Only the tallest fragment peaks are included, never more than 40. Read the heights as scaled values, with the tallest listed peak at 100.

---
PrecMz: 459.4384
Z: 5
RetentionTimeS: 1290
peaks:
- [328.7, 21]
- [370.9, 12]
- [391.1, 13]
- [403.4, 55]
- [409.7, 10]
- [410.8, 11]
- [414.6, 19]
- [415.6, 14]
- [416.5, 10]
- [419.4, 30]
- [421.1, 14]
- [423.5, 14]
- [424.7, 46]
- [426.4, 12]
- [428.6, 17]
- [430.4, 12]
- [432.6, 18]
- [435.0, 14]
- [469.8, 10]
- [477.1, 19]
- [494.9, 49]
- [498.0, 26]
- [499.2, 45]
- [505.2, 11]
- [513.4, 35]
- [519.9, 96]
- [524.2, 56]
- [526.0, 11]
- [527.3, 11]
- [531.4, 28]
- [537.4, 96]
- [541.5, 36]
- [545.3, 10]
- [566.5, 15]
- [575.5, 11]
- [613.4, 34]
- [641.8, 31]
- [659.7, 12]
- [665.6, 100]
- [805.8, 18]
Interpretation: no reliable match
Precursor neutral mass: 2292.156 Da

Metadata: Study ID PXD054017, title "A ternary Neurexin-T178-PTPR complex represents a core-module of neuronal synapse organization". The study's record names Mus musculus and Rattus norvegicus. Sample conditions: material: brain membrane fraction; treatment: affinity purification with anti-GBRA1; method: Orbitrap Elite, CID top10. Cleavage enzyme: trypsin. Fragment tolerance: 0.5 m/z.